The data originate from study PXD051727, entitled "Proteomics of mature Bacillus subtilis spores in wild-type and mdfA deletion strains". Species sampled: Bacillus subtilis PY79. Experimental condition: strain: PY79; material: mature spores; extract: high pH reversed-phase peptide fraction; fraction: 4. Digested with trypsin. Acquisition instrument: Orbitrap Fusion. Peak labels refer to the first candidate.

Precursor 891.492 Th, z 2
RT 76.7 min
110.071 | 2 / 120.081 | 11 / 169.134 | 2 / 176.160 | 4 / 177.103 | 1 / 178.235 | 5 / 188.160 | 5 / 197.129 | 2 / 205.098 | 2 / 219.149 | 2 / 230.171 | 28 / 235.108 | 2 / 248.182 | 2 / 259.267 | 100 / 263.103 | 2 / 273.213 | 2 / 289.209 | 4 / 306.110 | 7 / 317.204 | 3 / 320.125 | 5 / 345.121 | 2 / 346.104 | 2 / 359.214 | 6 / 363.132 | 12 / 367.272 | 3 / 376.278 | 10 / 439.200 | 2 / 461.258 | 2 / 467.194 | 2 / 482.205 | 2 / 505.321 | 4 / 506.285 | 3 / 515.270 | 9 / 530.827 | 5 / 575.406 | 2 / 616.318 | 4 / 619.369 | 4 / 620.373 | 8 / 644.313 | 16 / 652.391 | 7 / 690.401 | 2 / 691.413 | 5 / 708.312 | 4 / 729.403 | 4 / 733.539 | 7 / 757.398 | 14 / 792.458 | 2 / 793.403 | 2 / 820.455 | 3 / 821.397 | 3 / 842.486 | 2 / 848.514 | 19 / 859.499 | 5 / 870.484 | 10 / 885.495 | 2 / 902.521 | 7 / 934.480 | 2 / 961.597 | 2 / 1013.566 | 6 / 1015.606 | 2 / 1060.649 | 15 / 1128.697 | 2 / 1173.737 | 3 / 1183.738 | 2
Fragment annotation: y1 (376.278) | y2 (505.321) | y3 (652.391) | y5 (848.514) | y6 (961.597) | b1 (317.204) | b4 (708.312) | b5 (821.397) | b6 (934.480) | b3-CH4SO (515.270) | b4-CH4SO (644.313) | b5-CH4SO (757.398) | b6-CH4SO (870.484) | a1 (289.209) | a5 (793.403) | p-CH4SO++ (859.499) | immonium F (120.081) | whole tag (230.171)
Putative peptide: (tmt)-SM(ox)DELLPVFEK(tmt)
Confidence: confident
Also possible: n/a
Molecular formula: C75[13C]8H134N14[15N]2O24S
Calculated mass: 1780.9687 Da
Intensity explained: 37%
Bond coverage: 7 of 10
Protein: Protein IolH (iolH, P42418)
Position in protein: 127-137
Taxon: Bacillus subtilis